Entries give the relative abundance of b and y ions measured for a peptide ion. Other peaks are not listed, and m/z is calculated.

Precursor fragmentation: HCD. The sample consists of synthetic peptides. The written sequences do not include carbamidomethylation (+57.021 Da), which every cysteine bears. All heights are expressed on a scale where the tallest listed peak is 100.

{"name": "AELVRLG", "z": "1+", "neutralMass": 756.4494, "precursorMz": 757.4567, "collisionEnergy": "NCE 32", "mz": [314.171, 557.377, 569.341, 201.087, 413.239, 682.425, 345.224, 189.123, 444.293], "intensity": [100, 89, 83, 41, 22, 20, 12, 9, 9], "annotation": ["b3", "y5", "b5", "b2", "b4", "b6", "y3", "y2", "y4"]}

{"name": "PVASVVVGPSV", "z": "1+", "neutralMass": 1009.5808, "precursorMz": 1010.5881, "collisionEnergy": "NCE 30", "mz": [454.266, 355.198, 553.334, 557.329, 458.261, 268.166, 656.398, 893.509], "intensity": [100, 73, 36, 20, 17, 8, 7, 5], "annotation": ["b5", "b4", "b6", "y6", "y5", "b3", "y7", "b10"]}

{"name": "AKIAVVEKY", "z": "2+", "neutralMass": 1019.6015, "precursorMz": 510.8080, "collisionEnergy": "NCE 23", "mz": [821.477, 200.139, 708.393, 313.223, 637.356, 538.287, 711.440, 182.081, 483.329, 475.289, 310.176, 582.397, 384.261, 439.219, 839.535, 420.271, 411.242], "intensity": [100, 72, 63, 26, 26, 24, 22, 20, 20, 18, 17, 16, 14, 14, 13, 9, 2], "annotation": ["y7", "b2", "y6", "b3", "y5", "y4", "b7", "y1", "b5", "y8^2", "y2", "b6", "b4", "y3", "b8", "b8^2", "y7^2"]}

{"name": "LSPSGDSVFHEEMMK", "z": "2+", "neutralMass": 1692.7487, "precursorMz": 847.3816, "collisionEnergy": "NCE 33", "mz": [747.324, 951.406, 804.338, 790.840, 147.113, 698.797, 1137.507, 1396.587, 278.153, 1309.555, 1493.640, 655.281, 201.123, 667.279, 409.194, 538.236, 1050.475, 569.257, 1252.534], "intensity": [100, 24, 18, 16, 15, 14, 14, 14, 12, 11, 11, 10, 9, 9, 8, 8, 5, 4, 3], "annotation": ["y13^2", "y7", "y6", "y14^2", "y1", "y12^2", "y9", "y12", "y2", "y11", "y13", "y11^2", "b2", "y5", "y3", "y4", "y8", "y9^2", "y10"]}

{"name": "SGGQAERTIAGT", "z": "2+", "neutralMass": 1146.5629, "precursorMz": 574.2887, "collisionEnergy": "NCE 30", "mz": [900.453, 971.490, 120.066, 177.087, 747.400, 787.369, 818.437, 450.730, 394.188, 618.357, 1028.512, 486.249, 248.124, 514.760, 145.061, 686.322, 202.082, 361.208, 330.141], "intensity": [100, 56, 55, 46, 40, 31, 29, 18, 17, 17, 15, 13, 12, 10, 7, 7, 6, 5, 4], "annotation": ["b9", "b10", "y1", "y2", "y7", "b8", "y8", "b9^2", "b8^2", "y6", "b11", "b10^2", "y3", "b11^2", "b2", "b7", "b3", "y4", "b4"]}

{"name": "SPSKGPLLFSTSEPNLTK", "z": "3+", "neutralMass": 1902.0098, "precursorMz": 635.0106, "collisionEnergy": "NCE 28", "mz": [780.461, 572.340, 788.415, 976.495, 889.463, 667.377, 1123.563, 701.383, 927.530, 390.734, 464.269, 248.160, 185.092, 334.192, 507.785, 1014.562, 400.219, 445.235, 147.113, 859.970, 562.285, 286.674, 457.241, 488.751, 361.245, 475.287, 394.711, 558.308, 816.454], "intensity": [100, 93, 85, 80, 56, 49, 24, 22, 22, 18, 18, 12, 9, 9, 9, 8, 7, 7, 5, 5, 4, 3, 3, 3, 2, 2, 1, 1, 1], "annotation": ["b8", "y5", "y7", "y9", "y8", "b7", "y10", "y6", "b9", "b8^2", "b9^2", "y2", "b2", "b7^2", "b10^2", "b10", "b4", "y8^2", "y1", "y16^2", "y10^2", "y5^2", "b5", "y9^2", "y3", "y4", "y7^2", "b11^2", "y15^2"]}

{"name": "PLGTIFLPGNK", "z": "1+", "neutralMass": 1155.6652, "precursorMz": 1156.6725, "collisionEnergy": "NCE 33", "mz": [415.230, 629.366, 369.213, 528.314, 482.297, 742.450, 675.382, 268.166, 211.144, 261.156, 318.177, 946.536, 788.466, 839.503, 889.514, 1010.567, 1059.620], "intensity": [100, 59, 33, 30, 23, 21, 18, 13, 9, 7, 5, 5, 4, 4, 2, 2, 2], "annotation": ["y4", "b6", "b4", "y5", "b5", "b7", "y6", "b3", "b2", "y2", "y3", "y9", "y7", "b8", "y8", "b10", "y10"]}

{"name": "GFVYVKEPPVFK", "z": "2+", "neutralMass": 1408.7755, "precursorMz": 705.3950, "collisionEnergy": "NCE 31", "mz": [587.355, 304.166, 205.097, 294.181, 844.493, 943.561, 467.229, 553.816, 823.435, 147.113, 716.398, 1106.625, 603.350, 566.297, 490.302, 422.750, 1116.609, 472.284, 460.747, 509.274, 920.488, 1205.693, 393.250, 1263.677, 676.884, 694.392], "intensity": [100, 79, 49, 47, 44, 29, 27, 26, 25, 24, 24, 24, 21, 13, 9, 8, 7, 5, 4, 4, 4, 4, 3, 3, 2, 2], "annotation": ["y5", "b3", "b2", "y2", "y7", "y8", "b4", "y9^2", "b7", "y1", "y6", "y9", "y10^2", "b5", "y4", "y7^2", "b10", "y8^2", "b8^2", "b9^2", "b8", "y10", "y3", "b11", "y11^2", "b6"]}

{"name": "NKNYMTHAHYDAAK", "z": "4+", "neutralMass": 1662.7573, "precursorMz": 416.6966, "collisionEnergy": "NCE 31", "mz": [147.113, 404.214, 456.720, 507.244, 289.187, 775.373, 520.251, 567.277, 704.336, 218.150, 388.190, 572.764, 357.188, 243.145, 459.200, 284.142, 352.672, 304.816, 517.245, 549.251, 654.296, 338.498, 711.317, 651.292, 688.296, 480.721, 436.533, 960.436, 912.432, 382.178, 366.503, 445.203, 482.879, 1013.480, 723.815, 145.097, 376.673], "intensity": [100, 96, 96, 95, 91, 76, 74, 68, 55, 51, 48, 44, 34, 32, 32, 24, 24, 21, 17, 17, 16, 13, 12, 11, 11, 10, 9, 9, 7, 6, 5, 5, 5, 4, 3, 2, 2], "annotation": ["y1", "y4", "y8^2", "y9^2", "y3", "y7", "b4", "y5", "y6", "y2", "y7^2", "y10^2", "b3", "b2", "b11^3", "y5^2", "y6^2", "y8^3", "y13^3", "b9^2", "y11^2", "y9^3", "y12^2", "b5", "b11^2", "b8^2", "y11^3", "b8", "y8", "y10^3", "b9^3", "b7^2", "b12^3", "y9", "b12^2", "y3^2", "b6^2"]}

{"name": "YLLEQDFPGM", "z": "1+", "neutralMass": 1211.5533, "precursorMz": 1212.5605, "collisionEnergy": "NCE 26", "mz": [909.435, 762.367, 304.133, 451.201, 390.239, 647.340, 519.281, 694.286], "intensity": [100, 67, 37, 23, 20, 20, 18, 17], "annotation": ["b7", "b6", "y3", "y4", "b3", "b5", "b4", "y6"]}

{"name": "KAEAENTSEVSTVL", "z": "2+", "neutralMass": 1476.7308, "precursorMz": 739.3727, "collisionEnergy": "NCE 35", "mz": [960.427, 1059.495, 231.170, 744.352, 831.384, 529.262, 480.717, 643.305, 1247.575, 132.102, 329.182, 372.680, 530.251, 400.219, 1146.527], "intensity": [100, 27, 24, 18, 17, 10, 9, 9, 7, 5, 5, 5, 5, 4, 4], "annotation": ["b9", "b10", "y2", "b7", "b8", "b5", "b9^2", "b6", "b12", "y1", "b3", "b7^2", "b10^2", "b4", "b11"]}

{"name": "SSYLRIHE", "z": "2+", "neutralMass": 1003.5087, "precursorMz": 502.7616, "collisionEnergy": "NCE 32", "mz": [830.452, 667.389, 415.730, 607.320, 285.119, 459.246, 720.404, 554.305, 175.071, 429.235, 917.484, 148.060, 857.463, 338.135, 398.203, 334.198], "intensity": [100, 97, 80, 74, 51, 50, 44, 37, 31, 30, 20, 15, 14, 10, 10, 5], "annotation": ["y6", "y5", "y6^2", "b5", "y2", "y7^2", "b6", "y4", "b2", "b7^2", "y7", "y1", "b7", "b3", "y3", "y5^2"]}

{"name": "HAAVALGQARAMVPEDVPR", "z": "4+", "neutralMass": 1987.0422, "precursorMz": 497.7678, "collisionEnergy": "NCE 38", "mz": [209.103, 371.240, 615.310, 712.362, 486.267, 356.685, 272.172, 523.796, 450.246, 280.140, 488.278, 175.119, 713.367, 379.209, 589.317, 563.330, 638.851, 687.377, 620.827, 684.856], "intensity": [100, 94, 82, 76, 72, 53, 50, 49, 48, 40, 40, 39, 39, 31, 31, 11, 8, 4, 3, 3], "annotation": ["b2", "y3", "y5", "y6", "y4", "y6^2", "y2", "b11^2", "b5", "b3", "b10^2", "y1", "y13^2", "b4", "b12^2", "b6", "b13^2", "b14^2", "y11^2", "y12^2"]}